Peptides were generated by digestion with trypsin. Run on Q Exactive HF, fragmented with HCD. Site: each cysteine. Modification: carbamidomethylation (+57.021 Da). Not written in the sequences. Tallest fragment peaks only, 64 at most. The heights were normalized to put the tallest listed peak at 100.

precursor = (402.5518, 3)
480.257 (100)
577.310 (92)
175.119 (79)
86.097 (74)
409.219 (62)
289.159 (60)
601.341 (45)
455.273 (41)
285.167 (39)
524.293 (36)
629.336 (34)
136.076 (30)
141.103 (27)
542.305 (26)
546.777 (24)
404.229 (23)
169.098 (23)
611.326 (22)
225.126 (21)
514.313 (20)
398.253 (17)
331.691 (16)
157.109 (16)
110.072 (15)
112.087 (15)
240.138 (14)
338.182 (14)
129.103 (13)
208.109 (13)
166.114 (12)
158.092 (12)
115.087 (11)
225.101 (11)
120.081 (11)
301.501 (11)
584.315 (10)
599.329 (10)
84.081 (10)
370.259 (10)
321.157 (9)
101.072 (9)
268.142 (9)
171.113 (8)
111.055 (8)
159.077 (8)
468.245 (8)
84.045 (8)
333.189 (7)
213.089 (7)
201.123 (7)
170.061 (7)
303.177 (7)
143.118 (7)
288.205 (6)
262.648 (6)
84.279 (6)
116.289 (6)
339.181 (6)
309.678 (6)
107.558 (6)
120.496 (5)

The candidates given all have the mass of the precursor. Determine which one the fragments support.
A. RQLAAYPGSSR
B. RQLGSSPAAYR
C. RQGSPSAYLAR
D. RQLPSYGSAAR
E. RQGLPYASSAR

B, i.e. RQLGSSPAAYR.

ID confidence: near certain, 99%
Assigned peaks: 84.045 (Imm-Q-NH3), 86.097 (Imm-L/I), 101.072 (Imm-Q), 112.087 (Imm-R-NH3), 136.076 (Imm-Y), 141.103 (int. PA-CO), 143.118 (int. LG-CO), 157.109 (y1-H2O), 158.092 (y1-NH3), 169.098 (int. PA), 171.113 (int. LG), 175.119 (y1), 262.648 (b5-H2O++), 268.142 (b2-NH3), 285.167 (b2), 289.159 (y5++), 321.157 (y2-NH3), 338.182 (y2), 370.259 (a3), 398.253 (b3), 409.219 (y3), 455.273 (b4), 480.257 (y4), 514.313 (a5), 524.293 (b5-H2O), 542.305 (b5), 577.310 (y5), 601.341 (a6), 611.326 (b6-H2O), 629.336 (b6)